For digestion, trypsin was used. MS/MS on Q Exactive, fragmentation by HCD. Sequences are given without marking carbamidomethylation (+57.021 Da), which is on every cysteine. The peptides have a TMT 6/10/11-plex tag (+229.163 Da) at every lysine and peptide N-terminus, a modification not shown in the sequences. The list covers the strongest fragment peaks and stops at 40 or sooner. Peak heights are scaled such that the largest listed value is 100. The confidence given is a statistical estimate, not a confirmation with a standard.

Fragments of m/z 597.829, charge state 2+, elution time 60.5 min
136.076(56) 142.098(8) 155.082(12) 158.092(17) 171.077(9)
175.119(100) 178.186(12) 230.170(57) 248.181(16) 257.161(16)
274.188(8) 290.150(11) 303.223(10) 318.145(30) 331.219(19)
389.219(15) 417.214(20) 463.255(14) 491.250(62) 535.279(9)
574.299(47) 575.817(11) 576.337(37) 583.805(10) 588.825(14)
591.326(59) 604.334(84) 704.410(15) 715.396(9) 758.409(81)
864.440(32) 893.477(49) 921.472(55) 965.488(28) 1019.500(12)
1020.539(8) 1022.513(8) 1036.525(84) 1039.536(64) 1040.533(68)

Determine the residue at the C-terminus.
Arginine (R)

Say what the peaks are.
- 136.076: imm Y
- 155.082: internal-PG
- 158.092: y1-NH3
- 175.119: y1
- 230.170: cleaved tag
- 257.161: y2-NH3
- 274.188: y2
- 303.223: a1
- 318.145: internal-PGY
- 331.219: b1
- 417.214: internal-PGYV
- 463.255: a2
- 491.250: b2
- 574.299: y5-NH3
- 576.337: a3
- 588.825: precursor-H2O++
- 591.326: y5
- 604.334: b3
- 704.410: y6
- 758.409: b5
- 864.440: y7
- 893.477: a6
- 921.472: b6
- 1020.539: b7

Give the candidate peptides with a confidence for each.
TCLPGYVR
Match confidence: high, 99%